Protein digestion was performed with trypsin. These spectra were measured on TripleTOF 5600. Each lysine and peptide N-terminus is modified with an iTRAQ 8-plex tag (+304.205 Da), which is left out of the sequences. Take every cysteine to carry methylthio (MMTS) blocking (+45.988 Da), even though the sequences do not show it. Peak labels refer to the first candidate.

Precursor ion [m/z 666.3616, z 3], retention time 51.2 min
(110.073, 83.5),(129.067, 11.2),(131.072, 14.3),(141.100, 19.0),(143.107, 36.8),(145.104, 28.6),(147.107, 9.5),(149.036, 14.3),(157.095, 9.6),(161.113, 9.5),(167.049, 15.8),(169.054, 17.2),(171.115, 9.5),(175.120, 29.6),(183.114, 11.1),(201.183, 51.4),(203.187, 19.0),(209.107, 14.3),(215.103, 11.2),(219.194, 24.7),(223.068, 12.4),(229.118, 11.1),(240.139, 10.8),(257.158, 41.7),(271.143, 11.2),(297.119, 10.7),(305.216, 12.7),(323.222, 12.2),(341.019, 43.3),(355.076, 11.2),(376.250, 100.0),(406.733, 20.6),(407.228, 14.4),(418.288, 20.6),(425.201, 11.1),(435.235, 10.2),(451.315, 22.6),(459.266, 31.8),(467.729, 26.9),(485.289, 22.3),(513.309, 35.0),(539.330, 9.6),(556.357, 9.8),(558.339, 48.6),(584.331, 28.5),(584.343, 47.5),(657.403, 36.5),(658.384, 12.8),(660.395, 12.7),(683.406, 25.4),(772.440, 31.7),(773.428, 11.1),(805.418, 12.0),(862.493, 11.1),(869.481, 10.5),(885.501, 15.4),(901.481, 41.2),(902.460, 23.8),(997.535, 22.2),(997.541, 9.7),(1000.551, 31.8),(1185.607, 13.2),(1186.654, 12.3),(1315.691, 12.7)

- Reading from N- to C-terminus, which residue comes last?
  It is arginine (R).

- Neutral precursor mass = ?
  Neutral mass: 1996.063 Da; formula: (m/z − 1.00728) × 3.

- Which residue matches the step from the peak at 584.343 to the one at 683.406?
  Subtraction gives 99.063, which matches the residue mass of valine (V) (99.068).

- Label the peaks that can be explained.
  m/z 175.120: y1
m/z 459.266: y4
m/z 558.339: y5
m/z 657.403: y6
m/z 772.440: y7
m/z 901.481: y8
m/z 1000.551: y9
m/z 1185.607: y11
m/z 376.250: b1
m/z 513.309: b2
m/z 257.158: b2++
m/z 584.343: b3
m/z 683.406: b4
m/z 406.733: b5++
m/z 869.481: b6
m/z 435.235: b6++
m/z 997.535: b7
m/z 556.357: a3
m/z 157.095: internal VG
m/z 215.103: internal DV
m/z 229.118: internal VE
m/z 110.073: immonium H

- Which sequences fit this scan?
  AHAVEGQVEDVVGNLR (almost certain, 99%)